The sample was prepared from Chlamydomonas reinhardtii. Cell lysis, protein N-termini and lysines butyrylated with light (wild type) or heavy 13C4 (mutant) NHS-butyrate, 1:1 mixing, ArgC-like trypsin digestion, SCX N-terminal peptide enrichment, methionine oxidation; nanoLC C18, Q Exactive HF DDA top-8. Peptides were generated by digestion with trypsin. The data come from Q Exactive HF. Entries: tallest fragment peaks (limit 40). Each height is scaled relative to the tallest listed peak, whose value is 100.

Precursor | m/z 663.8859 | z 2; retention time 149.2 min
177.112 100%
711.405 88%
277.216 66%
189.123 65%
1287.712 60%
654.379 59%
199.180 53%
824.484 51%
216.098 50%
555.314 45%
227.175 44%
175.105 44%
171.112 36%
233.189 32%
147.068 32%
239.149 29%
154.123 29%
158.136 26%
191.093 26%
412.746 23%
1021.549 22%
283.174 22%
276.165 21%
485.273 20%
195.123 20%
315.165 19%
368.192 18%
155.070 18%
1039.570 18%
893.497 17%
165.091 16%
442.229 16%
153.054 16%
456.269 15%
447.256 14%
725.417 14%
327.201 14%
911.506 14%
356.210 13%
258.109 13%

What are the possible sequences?
LLEGAAVGLSQVAV
Est. probability: 0.99

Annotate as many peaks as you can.
171.112: y2-H2O | 189.123: y2 | 199.180: a2 | 227.175: b2 | 258.109: internal EGA | 315.165: internal SQV | 485.273: y5-H2O | 555.314: b6 | 654.379: b7 | 711.405: b8 | 824.484: b9 | 893.497: b10-H2O | 911.506: b10 | 1021.549: b11-H2O | 1039.570: b11